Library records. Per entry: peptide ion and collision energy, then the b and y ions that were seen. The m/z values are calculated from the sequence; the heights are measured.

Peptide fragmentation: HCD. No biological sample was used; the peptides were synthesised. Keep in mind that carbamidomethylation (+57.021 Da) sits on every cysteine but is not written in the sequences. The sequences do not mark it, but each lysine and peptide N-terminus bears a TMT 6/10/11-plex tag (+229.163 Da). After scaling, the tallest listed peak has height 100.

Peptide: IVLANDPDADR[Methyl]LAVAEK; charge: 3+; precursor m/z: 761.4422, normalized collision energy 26
* (343.254, 7) <b1+>
* (376.276, 2) <y1+>
* (442.323, 5) <b2+>
* (515.335, 12) <y7++>
* (555.407, 2) <b3+>
* (576.355, 2) <y3+>
* (608.367, 22) <y9++>
* (626.444, 1) <b4+>
* (675.424, 1) <y4+>
* (712.391, 2) <b11++>
* (714.406, 100) <y11++>
* (746.461, 3) <y5+>
* (828.941, 2) <y13++>
* (855.514, 28) <b6+>
* (864.460, 3) <y14++>
* (921.002, 3) <y15++>
* (954.025, 1) <b16++>
* (970.536, 5) <y16++>
* (1067.593, 3) <b8+>
* (1253.657, 2) <b10+>

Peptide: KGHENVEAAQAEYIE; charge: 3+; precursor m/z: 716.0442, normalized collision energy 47
* (148.060, 12) <y1+>
* (261.145, 10) <y2+>
* (294.218, 2) <b1++>
* (322.728, 4) <b2++>
* (391.258, 24) <b3++>
* (455.779, 36) <b4++>
* (512.801, 100) <b5++>
* (562.335, 36) <b6++>
* (587.428, 7) <b1+>
* (626.856, 73) <b7++>
* (644.450, 3) <b2+>
* (662.375, 33) <b8++>
* (697.893, 11) <b9++>
* (761.923, 2) <b10++>
* (781.508, 2) <b3+>
* (910.551, 2) <b4+>
* (1024.594, 4) <b5+>
* (1123.662, 1) <b6+>
* (1252.705, 1) <b7+>

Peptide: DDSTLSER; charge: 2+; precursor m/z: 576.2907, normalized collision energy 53
* (175.119, 100) <y1+>
* (304.162, 7) <y2+>
* (345.197, 22) <b1+>
* (391.194, 7) <y3+>
* (460.224, 57) <b2+>
* (504.278, 5) <y4+>
* (547.256, 38) <b3+>
* (605.325, 4) <y5+>
* (648.304, 31) <b4+>
* (692.357, 16) <y6+>
* (761.388, 5) <b5+>
* (807.384, 7) <y7+>

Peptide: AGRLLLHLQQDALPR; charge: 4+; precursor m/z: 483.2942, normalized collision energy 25
* (175.119, 9) <y1+>
* (257.669, 6) <b3++>
* (272.172, 19) <y2+>
* (330.885, 9) <b7+++>
* (350.193, 5) <y6++>
* (368.580, 8) <b8+++>
* (385.256, 12) <y3+>
* (411.266, 58) <b9+++>
* (414.222, 7) <y7++>
* (427.295, 10) <b6++>
* (435.254, 2) <y11+++>
* (453.952, 19) <b10+++>
* (456.293, 32) <y4+>
* (470.764, 8) <y8++>
* (492.295, 44) <b11+++>
* (495.824, 100) <b7++>
* (515.974, 12) <b12+++>
* (552.366, 52) <b8++>
* (571.320, 36) <y5+>
* (595.836, 2) <y10++>
* (616.395, 29) <b9++>
* (680.425, 3) <b10++>
* (699.378, 52) <y6+>
* (737.938, 2) <b11++>
* (773.457, 7) <b12++>
* (827.437, 11) <y7+>
* (853.582, 2) <b6+>

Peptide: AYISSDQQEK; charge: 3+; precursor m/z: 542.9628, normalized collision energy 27
* (317.192, 10) <y3++>
* (376.276, 58) <y1+>
* (381.221, 11) <y4++>
* (438.735, 7) <y5++>
* (464.271, 55) <b2+>
* (482.251, 5) <y6++>
* (505.318, 100) <y2+>
* (525.767, 6) <y7++>
* (577.355, 52) <b3+>
* (582.309, 4) <y8++>
* (633.377, 73) <y3+>
* (664.387, 30) <b4+>
* (751.419, 17) <b5+>
* (761.435, 13) <y4+>
* (866.446, 28) <b6+>
* (876.462, 12) <y5+>
* (963.494, 12) <y6+>
* (994.504, 11) <b7+>
* (1050.526, 5) <y7+>

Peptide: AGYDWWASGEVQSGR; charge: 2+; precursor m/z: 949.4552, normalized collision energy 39
* (175.119, 17) <y1+>
* (232.140, 5) <y2+>
* (301.207, 26) <b1+>
* (319.172, 8) <y3+>
* (358.229, 19) <b2+>
* (447.231, 7) <y4+>
* (521.292, 14) <b3+>
* (546.299, 23) <y5+>
* (636.319, 100) <b4+>
* (732.363, 8) <y7+>
* (819.396, 15) <y8+>
* (822.398, 32) <b5+>
* (890.433, 23) <y9+>
* (1008.478, 16) <b6+>
* (1076.512, 18) <y10+>
* (1079.515, 10) <b7+>
* (1166.547, 2) <b8+>
* (1223.568, 4) <b9+>
* (1262.591, 55) <y11+>
* (1352.611, 11) <b10+>
* (1377.618, 7) <y12+>
* (1597.703, 6) <y14+>
* (1723.791, 3) <b14+>

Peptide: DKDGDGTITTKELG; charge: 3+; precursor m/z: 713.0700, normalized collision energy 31
* (189.123, 1) <y2+>
* (345.197, 9) <b1+>
* (351.731, 3) <b2++>
* (409.245, 68) <b3++>
* (437.755, 3) <b4++>
* (495.269, 100) <b5++>
* (523.780, 5) <b6++>
* (546.329, 1) <y8++>
* (574.303, 23) <b7++>
* (630.845, 24) <b8++>
* (675.424, 13) <y4+>
* (681.369, 30) <b9++>
* (731.893, 3) <b10++>
* (776.472, 11) <y5+>
* (817.482, 2) <b3+>
* (877.519, 21) <y6+>
* (897.006, 10) <y13++>
* (989.530, 3) <b5+>
* (1147.599, 2) <b7+>
* (1148.672, 22) <y9+>
* (1260.684, 2) <b8+>
* (1320.721, 10) <y11+>

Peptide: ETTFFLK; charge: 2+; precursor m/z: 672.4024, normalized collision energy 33
* (359.213, 65) <b1+>
* (376.276, 100) <y1+>
* (460.260, 41) <b2+>
* (489.360, 59) <y2+>
* (561.308, 36) <b3+>
* (636.428, 52) <y3+>
* (708.377, 35) <b4+>
* (783.497, 30) <y4+>
* (855.445, 61) <b5+>
* (884.544, 41) <y5+>
* (968.529, 45) <b6+>
* (985.592, 80) <y6+>

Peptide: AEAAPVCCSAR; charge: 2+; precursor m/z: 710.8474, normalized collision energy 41
* (175.119, 57) <y1+>
* (246.156, 10) <y2+>
* (301.207, 29) <b1+>
* (333.188, 11) <y3+>
* (430.250, 55) <b2+>
* (493.219, 7) <y4+>
* (501.287, 54) <b3+>
* (572.324, 100) <b4+>
* (653.249, 7) <y5+>
* (669.377, 11) <b5+>
* (752.318, 4) <y6+>
* (768.445, 29) <b6+>
* (849.371, 36) <y7+>
* (920.408, 15) <y8+>
* (928.476, 9) <b7+>
* (991.445, 33) <y9+>
* (1120.487, 18) <y10+>
* (1175.539, 5) <b9+>

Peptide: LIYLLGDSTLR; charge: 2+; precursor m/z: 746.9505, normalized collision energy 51
* (175.119, 69) <y1+>
* (288.203, 10) <y2+>
* (343.254, 100) <b1+>
* (389.251, 4) <y3+>
* (456.338, 65) <b2+>
* (476.283, 34) <y4+>
* (591.310, 1) <y5+>
* (619.402, 57) <b3+>
* (648.331, 2) <y6+>
* (732.486, 20) <b4+>
* (761.415, 2) <y7+>
* (845.570, 2) <b5+>
* (874.499, 2) <y8+>
* (1017.618, 2) <b7+>
* (1037.563, 1) <y9+>